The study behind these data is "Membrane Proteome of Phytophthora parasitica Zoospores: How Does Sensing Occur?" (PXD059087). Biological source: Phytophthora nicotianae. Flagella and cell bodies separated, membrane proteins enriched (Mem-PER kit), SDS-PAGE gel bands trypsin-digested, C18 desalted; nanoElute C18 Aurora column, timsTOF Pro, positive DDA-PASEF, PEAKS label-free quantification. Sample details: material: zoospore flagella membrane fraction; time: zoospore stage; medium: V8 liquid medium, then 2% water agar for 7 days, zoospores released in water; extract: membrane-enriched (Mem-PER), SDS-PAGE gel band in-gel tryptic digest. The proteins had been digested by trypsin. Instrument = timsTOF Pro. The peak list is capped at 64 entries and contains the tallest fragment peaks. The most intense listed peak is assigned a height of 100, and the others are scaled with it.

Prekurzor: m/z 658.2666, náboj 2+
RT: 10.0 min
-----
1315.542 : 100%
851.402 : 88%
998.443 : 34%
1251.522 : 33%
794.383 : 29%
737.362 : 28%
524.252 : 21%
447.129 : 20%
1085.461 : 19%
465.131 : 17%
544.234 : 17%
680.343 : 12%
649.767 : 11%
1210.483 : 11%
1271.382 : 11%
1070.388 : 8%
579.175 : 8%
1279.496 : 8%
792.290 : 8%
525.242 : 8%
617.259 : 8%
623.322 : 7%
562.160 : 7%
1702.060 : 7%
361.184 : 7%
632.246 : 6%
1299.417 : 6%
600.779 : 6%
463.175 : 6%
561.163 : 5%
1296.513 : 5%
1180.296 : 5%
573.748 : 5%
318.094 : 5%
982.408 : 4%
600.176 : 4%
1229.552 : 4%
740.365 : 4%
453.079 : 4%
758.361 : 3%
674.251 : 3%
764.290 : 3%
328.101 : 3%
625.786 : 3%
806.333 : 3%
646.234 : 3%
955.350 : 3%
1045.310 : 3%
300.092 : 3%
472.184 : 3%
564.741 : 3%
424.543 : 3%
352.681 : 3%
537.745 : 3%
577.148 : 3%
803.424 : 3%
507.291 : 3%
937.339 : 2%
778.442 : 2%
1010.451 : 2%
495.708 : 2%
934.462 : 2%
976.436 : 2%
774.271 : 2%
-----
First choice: DDSM[Oxidation]GGGGVYDAR
Est. probability: 0.99
Modifications: oxidation on M4 | Elemental formula: C51H78N16O23S | Monoisotopic mass: 1314.5146 Da | Mass error: +3.0 ppm | Intensity explained: 51% | Bond coverage: 10 of 12 | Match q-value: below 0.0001 | Organism: Phytophthora nicotianae | Order not shown by the fragments: A12-R13
Identified fragments:
| m/z | ion |
|---|---|
| 361.184 | y3 |
| 524.252 | y4 |
| 623.322 | y5 |
| 680.343 | y6 |
| 737.362 | y7 |
| 794.383 | y8 |
| 851.402 | y9 |
| 998.443 | y10 |
| 1085.461 | y11 |
| 318.094 | b3 |
| 465.131 | b4 |
| 579.175 | b6 |
| 792.290 | b9 |
| 955.350 | b10 |
| 1070.388 | b11 |
| 447.129 | b4-H2O |
| 561.163 | b6-H2O |
| 774.271 | b9-H2O |
| 937.339 | b10-H2O |
| 764.290 | a9 |
| 649.767 | parent-NH3 2+ |